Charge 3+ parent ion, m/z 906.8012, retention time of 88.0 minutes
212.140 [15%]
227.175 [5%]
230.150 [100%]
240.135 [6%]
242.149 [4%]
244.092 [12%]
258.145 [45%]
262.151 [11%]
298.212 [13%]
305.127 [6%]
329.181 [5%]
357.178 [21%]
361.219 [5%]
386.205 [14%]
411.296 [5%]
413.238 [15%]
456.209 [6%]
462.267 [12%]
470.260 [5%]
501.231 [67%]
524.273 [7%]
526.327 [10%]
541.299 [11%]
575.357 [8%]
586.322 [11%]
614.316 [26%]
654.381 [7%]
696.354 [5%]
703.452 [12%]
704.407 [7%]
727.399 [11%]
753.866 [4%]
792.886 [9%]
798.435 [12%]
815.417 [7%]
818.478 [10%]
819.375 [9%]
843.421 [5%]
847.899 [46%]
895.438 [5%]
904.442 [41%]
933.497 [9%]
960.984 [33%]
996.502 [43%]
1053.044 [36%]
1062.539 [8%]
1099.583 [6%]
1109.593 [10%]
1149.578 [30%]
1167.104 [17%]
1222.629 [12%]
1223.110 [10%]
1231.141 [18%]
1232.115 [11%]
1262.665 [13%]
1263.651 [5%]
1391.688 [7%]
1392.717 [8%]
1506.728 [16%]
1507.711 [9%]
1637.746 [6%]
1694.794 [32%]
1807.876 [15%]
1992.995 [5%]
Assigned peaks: y2 (262.151); y3 (361.219); y4 (462.267); y5 (575.357); y6 (703.452); y7 (818.478); y8 (933.497); y9 (1062.539); y10 (1149.578); y11 (1262.665); y12 (1391.688); y12(2+) (696.354); y13 (1506.728); y13(2+) (753.866); y15 (1694.794); y15(2+) (847.899); y16 (1807.876); y16(2+) (904.442); y17(2+) (960.984); y18(2+) (996.502); y19(2+) (1053.044); y20(2+) (1109.593); y21(2+) (1167.104); y22(2+) (1231.141); b2 (258.145); b3 (386.205); b4 (501.231); b5 (614.316); b6 (727.399); b7 (798.435); y16-H2O(2+) (895.438); y22-NH3(2+) (1222.629); b2-H2O (240.135); b23-H2O(2+) (1263.651); a2 (230.150); a5 (586.322); internal II (227.175); internal LQ (242.149); internal QD (244.092); internal IIA (298.212); internal LQD (357.178); internal IIAI (411.296); internal DIIA (413.238); internal LQDI (470.260)
Candidate: [+57.0215]-SLQDIIAILGMDELSEDDKLTVSR - more likely than not

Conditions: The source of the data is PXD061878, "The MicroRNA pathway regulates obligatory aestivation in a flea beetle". The origin of the sample is Psylliodes chrysocephalus. The sample: material: whole body, adult females (pool of 4). Protease used: trypsin. Instrument: Q Exactive; fragmentation: HCD.